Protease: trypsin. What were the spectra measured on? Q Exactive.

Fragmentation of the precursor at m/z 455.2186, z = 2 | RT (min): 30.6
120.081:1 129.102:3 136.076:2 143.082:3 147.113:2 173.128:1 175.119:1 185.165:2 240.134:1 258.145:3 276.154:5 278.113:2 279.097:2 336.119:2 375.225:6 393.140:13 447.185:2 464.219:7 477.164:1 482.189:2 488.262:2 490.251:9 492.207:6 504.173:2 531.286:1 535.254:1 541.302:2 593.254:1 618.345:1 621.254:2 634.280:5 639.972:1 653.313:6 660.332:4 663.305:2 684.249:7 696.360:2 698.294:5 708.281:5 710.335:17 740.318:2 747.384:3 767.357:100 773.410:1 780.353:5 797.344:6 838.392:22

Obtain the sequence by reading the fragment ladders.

With m/z 455.2186 and charge 2+, the precursor has a neutral mass of 908.423 Da.

Here is the y series, read from the C-terminus and starting from water plus a proton (19.018):
y1 147.113: +128.095 = K
y2 276.154: +129.041 = E
y3 375.225: +99.071 = V
y4 490.251: +115.026 = D
y5 653.313: +163.062 = Y
y6 710.335: +57.022 = G
y7 767.357: +57.022 = G
y8 838.392: +71.035 = A
Interval from the last y ion to the full peptide (MH+): 71.04 = A

The b series goes from the N-terminus, and its starting value is a proton (1.007):
b2 143.082: +142.075 = tentatively A + A
b(n) 634.280: +491.198 = an unresolved gap
From the last b ion to the whole peptide (MH+, less water): 257.14 = perhaps E + K, or R + T (order unknown)

Spectrum assigned to AAGGYDVEK (calc. 908.424 Da).

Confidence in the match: 99%
Fragment annotation: [(129.10, "y1-18"), (136.08, "imm(Y)"), (143.08, "b2"), (147.11, "y1"), (258.15, "y2-18"), (276.15, "y2"), (278.11, "internal GGY"), (279.10, "internal YD"), (336.12, "internal GYD"), (375.23, "y3"), (393.14, "internal GGYD"), (490.25, "y4"), (634.28, "b7"), (653.31, "y5"), (710.34, "y6"), (767.36, "y7"), (838.39, "y8")]